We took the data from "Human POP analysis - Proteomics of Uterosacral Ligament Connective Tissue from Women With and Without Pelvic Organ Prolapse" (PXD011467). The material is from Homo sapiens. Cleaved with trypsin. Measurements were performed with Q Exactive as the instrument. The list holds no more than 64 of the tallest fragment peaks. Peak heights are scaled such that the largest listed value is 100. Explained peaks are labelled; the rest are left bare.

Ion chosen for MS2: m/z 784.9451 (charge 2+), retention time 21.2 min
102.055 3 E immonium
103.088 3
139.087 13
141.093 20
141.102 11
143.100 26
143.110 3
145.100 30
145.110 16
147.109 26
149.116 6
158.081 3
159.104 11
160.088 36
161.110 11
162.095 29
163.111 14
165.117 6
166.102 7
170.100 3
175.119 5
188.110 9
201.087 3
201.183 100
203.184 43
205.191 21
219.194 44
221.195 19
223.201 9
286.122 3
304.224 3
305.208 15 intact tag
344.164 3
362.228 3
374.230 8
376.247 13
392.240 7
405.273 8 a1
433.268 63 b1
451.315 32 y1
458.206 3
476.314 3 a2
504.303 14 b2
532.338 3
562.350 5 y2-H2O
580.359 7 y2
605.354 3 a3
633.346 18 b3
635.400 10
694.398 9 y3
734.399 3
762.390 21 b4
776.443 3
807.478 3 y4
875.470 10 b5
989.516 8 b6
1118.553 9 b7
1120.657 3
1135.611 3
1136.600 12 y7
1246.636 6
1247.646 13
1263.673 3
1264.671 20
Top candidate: (+304.21)-QAEELNEK(+304.21)
Estimated confidence: probable
Could also be: -
Chemical formula: C53[13C]14H113N17[15N]2O23 | Explained intensity: 28% | Bonds covered: 7 of 7 | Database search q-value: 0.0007 | From protein: ATP-dependent DNA helicase Q1 (RECQL, P46063) | Species: Homo sapiens | Measured neutral mass: 1567.876 Da | Order not shown by the fragments: none